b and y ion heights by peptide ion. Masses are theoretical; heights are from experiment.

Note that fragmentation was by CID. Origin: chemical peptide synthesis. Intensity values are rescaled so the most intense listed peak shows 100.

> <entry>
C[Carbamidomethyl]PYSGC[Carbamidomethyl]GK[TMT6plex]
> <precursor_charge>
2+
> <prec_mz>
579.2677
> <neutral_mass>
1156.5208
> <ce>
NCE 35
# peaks
258.091 <5> b2+ / 325.678 <3> y4++ / 369.194 <8> y5++ / 376.276 <29> y1+ / 421.154 <54> b3+ /
433.297 <100> y2+ / 450.726 <36> y6++ / 499.252 <59> y7++ / 508.186 <29> b4+ / 565.208 <28> b5+ /
593.328 <33> y3+ / 650.349 <78> y4+ / 725.238 <14> b6+ / 737.381 <72> y5+ / 782.260 <7> b7+ /
900.445 <24> y6+ / 997.497 <3> y7+

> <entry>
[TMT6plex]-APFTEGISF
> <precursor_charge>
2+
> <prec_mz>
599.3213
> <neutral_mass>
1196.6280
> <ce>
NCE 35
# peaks
253.118 <47> y2+ / 301.207 <2> b1+ / 366.202 <2> y3+ / 423.224 <2> y4+ / 545.328 <4> b3+ /
552.266 <4> y5+ / 646.376 <4> b4+ / 653.314 <4> y6+ / 775.419 <6> b5+ / 832.440 <22> b6+ /
945.524 <100> b7+ / 1032.556 <4> b8+

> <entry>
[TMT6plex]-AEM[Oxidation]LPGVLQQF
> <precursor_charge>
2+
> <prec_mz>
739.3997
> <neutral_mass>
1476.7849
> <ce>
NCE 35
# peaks
294.145 <18> y2+ / 301.207 <1> b1+ / 422.203 <13> y3+ / 430.250 <2> b2+ / 535.287 <32> y4+ /
577.285 <9> b3+ / 634.356 <3> y5+ / 690.369 <94> b4+ / 691.377 <23> y6+ / 787.422 <1> b5+ /
788.430 <67> y7+ / 844.444 <5> b6+ / 901.514 <6> y8+ / 943.512 <100> b7+ / 1048.550 <2> y9+ /
1056.596 <68> b8+ / 1177.592 <1> y10+ / 1184.655 <40> b9+

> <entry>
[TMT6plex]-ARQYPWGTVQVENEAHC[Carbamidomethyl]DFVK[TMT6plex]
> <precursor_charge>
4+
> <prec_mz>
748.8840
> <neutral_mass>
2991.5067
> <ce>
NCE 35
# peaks
229.158 <1> b2++ / 293.187 <1> b3++ / 301.207 <2> b1+ / 369.223 <2> y4++ / 374.719 <2> b4++ /
376.276 <37> y1+ / 423.245 <5> b5++ / 449.239 <3> y5++ / 457.308 <2> b2+ / 475.344 <26> y2+ /
493.236 <1> y10+++ / 516.285 <5> b6++ / 517.768 <42> y6++ / 544.796 <7> b7++ / 553.287 <36> y7++ /
568.945 <4> y12+++ / 585.367 <3> b3+ / 595.319 <9> b8++ / 601.968 <3> y13+++ / 617.808 <4> y8++ /
622.413 <44> y3+ / 635.651 <4> y14+++ / 644.854 <20> b9++ / 654.658 <3> y15+++ / 674.829 <16> y9++ /
699.355 <47> b16+++ / 708.883 <39> b10++ / 716.684 <21> y16+++ / 737.440 <39> y4+ / 739.351 <19> y10++ /
752.699 <2> b17+++ / 758.417 <8> b11++ / 788.885 <11> y11++ / 791.041 <88> b18+++ / 803.390 <3> y18+++ /
822.938 <41> b12++ / 840.064 <37> b19+++ / 845.483 <5> b5+ / 852.914 <12> y12++ / 873.087 <21> b20+++ /
897.470 <53> y5+ / 898.109 <28> y20+++ / 902.448 <8> y13++ / 944.481 <89> b14++ / 952.972 <6> y14++ /
980.000 <100> b15++ / 981.483 <57> y15++ / 1031.562 <2> b6+ / 1034.529 <12> y6+ / 1048.529 <9> b16++ /
1074.523 <1> y16++ / 1088.584 <2> b7+ / 1105.566 <4> y7+ / 1123.049 <3> y17++ / 1186.058 <2> b18++ /
1189.632 <1> b8+ / 1204.581 <2> y18++ / 1259.592 <4> b19++ / 1288.700 <2> b9+

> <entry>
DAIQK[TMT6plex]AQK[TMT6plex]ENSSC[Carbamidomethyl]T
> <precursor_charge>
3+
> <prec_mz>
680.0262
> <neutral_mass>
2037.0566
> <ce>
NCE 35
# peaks
280.096 <10> y2+ / 300.155 <8> b3+ / 367.128 <5> y3+ / 393.240 <10> b5++ / 428.214 <18> b4+ /
454.160 <10> y4+ / 492.787 <10> b7++ / 527.755 <5> y7++ / 568.203 <8> y5+ / 591.785 <13> y8++ /
627.303 <21> y9++ / 671.416 <100> b8++ / 697.246 <10> y6+ / 735.938 <64> b9++ / 785.472 <10> b5+ /
792.959 <64> b10++ / 805.932 <23> y10++ / 836.475 <67> b11++ / 856.509 <8> b6+ / 869.962 <33> y11++ /
879.991 <51> b12++ / 926.504 <3> y12++ / 960.006 <15> b13++ / 1054.504 <18> y7+ / 1182.562 <8> y8+ /
1253.599 <8> y9+

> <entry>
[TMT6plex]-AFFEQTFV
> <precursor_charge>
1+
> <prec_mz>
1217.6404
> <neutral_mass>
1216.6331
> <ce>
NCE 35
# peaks
448.276 <23> b2+ / 595.344 <32> b3+ / 623.304 <1> y5+ / 724.387 <79> b4+ / 852.445 <95> b5+ /
917.440 <2> y7+ / 953.493 <100> b6+ / 1100.561 <98> b7+

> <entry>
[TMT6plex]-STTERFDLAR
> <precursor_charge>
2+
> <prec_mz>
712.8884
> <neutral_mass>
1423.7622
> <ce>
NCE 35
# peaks
246.156 <1> y2+ / 317.202 <1> b1+ / 359.240 <77> y3+ / 389.222 <1> y6++ / 402.724 <1> b5++ /
418.250 <2> b2+ / 474.267 <4> y4+ / 519.298 <2> b3+ / 533.772 <9> b7++ / 554.791 <3> y9++ /
590.314 <4> b8++ / 621.336 <9> y5+ / 625.833 <12> b9++ / 648.340 <22> b4+ / 777.437 <13> y6+ /
804.441 <3> b5+ / 906.479 <2> y7+ / 951.510 <2> b6+ / 1007.527 <1> y8+ / 1066.537 <100> b7+ /
1108.575 <1> y9+ / 1179.621 <4> b8+ / 1250.658 <19> b9+

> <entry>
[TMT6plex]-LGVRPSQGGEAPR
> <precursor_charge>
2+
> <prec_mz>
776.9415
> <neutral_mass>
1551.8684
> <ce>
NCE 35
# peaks
272.172 <8> y2+ / 343.209 <62> y3+ / 400.276 <8> b2+ / 401.196 <2> y8++ / 420.269 <1> b6++ /
449.723 <1> y9++ / 472.251 <2> y4+ / 484.298 <2> b7++ / 499.344 <8> b3+ / 512.809 <1> b8++ /
527.773 <3> y10++ / 529.273 <3> y5+ / 541.319 <3> b9++ / 577.307 <4> y11++ / 586.294 <6> y6+ /
605.818 <38> y12++ / 641.359 <25> b11++ / 655.445 <35> b4+ / 689.886 <21> b12++ / 714.353 <6> y7+ /
752.498 <4> b5+ / 801.385 <1> y8+ / 839.530 <3> b6+ / 898.438 <65> y9+ / 967.589 <3> b7+ /
1024.610 <4> b8+ / 1054.539 <2> y10+ / 1081.632 <6> b9+ / 1210.674 <100> b10+ / 1281.711 <32> b11+ /
1378.764 <16> b12+

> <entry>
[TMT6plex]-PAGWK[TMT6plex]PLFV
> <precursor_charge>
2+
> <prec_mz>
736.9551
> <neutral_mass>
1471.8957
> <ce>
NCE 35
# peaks
265.155 <2> y2+ / 398.260 <7> b2+ / 455.282 <7> b3+ / 475.292 <7> y4+ / 499.813 <52> b5++ /
538.329 <12> y7++ / 548.339 <11> b6++ / 573.847 <6> y8++ / 604.881 <66> b7++ / 641.361 <14> b4+ /
678.416 <100> b8++ / 832.549 <12> y5+ / 998.619 <15> b5+ / 1018.629 <6> y6+ / 1075.650 <9> y7+ /
1146.687 <5> y8+